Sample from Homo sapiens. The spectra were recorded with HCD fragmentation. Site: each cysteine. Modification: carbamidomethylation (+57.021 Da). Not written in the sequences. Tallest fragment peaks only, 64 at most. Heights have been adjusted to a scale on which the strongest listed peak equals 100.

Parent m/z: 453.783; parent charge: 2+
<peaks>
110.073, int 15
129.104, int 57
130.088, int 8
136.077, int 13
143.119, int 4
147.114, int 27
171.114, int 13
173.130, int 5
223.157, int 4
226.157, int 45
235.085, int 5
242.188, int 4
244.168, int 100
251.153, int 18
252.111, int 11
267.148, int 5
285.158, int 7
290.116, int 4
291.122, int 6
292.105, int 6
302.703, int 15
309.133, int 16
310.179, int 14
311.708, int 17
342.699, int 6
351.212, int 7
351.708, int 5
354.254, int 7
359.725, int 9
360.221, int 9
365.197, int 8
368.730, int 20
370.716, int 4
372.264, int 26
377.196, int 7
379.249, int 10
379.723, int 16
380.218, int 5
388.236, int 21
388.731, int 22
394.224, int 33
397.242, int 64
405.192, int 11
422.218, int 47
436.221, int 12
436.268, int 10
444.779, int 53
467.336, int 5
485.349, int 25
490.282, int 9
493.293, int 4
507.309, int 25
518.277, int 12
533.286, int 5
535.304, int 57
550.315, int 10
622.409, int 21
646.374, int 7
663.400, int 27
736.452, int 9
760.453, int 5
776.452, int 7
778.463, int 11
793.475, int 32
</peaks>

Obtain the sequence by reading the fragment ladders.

Converting the precursor at m/z 453.783 (2+) to neutral mass gives 905.551 Da.

y series (read from the C-terminus; start 19.018, water plus a proton):
y1 147.114: +128.096 = K
y2 244.168: +97.054 = P
y3 372.264: +128.096 = K
y4 485.349: +113.085 = L/I
y5 622.409: +137.060 = H
y6 736.452: +114.043 = N
y7 793.475: +57.023 = G
Remainder from the last y ion to MH+: 113.08 = L/I

The b-ion series, read from the N-terminus, with a start of 1.007 (one proton):
b2 171.114: +170.107 = perhaps A + V, or G + L/I (order unknown)
b3 285.158: +114.044 = N
b4 422.218: +137.060 = H
b5 535.304: +113.086 = L/I
b6 663.400: +128.096 = K
b7 760.453: +97.053 = P
(MH+ - H2O) less the final b ion: 128.10 = K

IGNHLKPK, calculated mass 905.545 Da, is the peptide that was matched. The steps do not tell L from I, so the letters chosen there are not shown by the ladders.

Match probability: 0.99
Fragment annotation:
imm H: 110.07
y1-H2O: 129.10
y1-NH3: 130.09
a2: 143.12
y1: 147.11
b2: 171.11
internal-HL-CO: 223.16
y2-H2O: 226.16
internal-LK: 242.19
y2: 244.17
internal-HL: 251.15
internal-NH: 252.11
b3-H2O: 267.15
b3: 285.16
internal-GNH: 309.13
y5 2+: 311.71
y3-H2O: 354.25
y6-NH3 2+: 360.22
internal-NHL: 365.20
y6 2+: 368.73
y3: 372.26
internal-HLK: 379.25
y7-NH3 2+: 388.73
a4: 394.22
y7 2+: 397.24
b4-NH3: 405.19
b4: 422.22
parent-H2O 2+: 444.78
y4-H2O: 467.34
y4: 485.35
internal-NHLK: 493.29
a5: 507.31
b5-NH3: 518.28
b5: 535.30
y5: 622.41
b6-NH3: 646.37
b6: 663.40
y6: 736.45
b7: 760.45
y7-NH3: 776.45
y7: 793.48